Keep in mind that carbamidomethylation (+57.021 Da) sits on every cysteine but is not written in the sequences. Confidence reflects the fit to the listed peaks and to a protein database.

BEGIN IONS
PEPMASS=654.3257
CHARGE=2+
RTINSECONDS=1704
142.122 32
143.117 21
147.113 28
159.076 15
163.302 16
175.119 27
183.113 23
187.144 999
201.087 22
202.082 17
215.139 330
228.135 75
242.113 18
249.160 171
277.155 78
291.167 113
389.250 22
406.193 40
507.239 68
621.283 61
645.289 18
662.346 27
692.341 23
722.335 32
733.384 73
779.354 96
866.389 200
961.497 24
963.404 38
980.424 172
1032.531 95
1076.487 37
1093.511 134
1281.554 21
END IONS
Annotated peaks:
147.113 → y1
291.167 → y3
406.193 → y4
507.239 → y5
621.283 → y6
722.335 → y7
779.354 → y8
866.389 → y9
980.424 → y10
1093.511 → y11
215.139 → b2
963.404 → y10-NH3
1076.487 → y11-NH3
187.144 → a2
159.076 → int. GT
202.082 → int. NS
228.135 → int. LN
What it could be:
* TILNSGTNTDGSK	almost certain, 99%
Modified residues: none
Chemical formula: C52H90N16O23
Matched intensity: 78%
Species: Equus caballus
Measured neutral mass: 1306.637 Da
Specificity: one end was not made by the enzyme

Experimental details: Organism(s): Equus caballus. Protease used: trypsin. These are HCD spectra.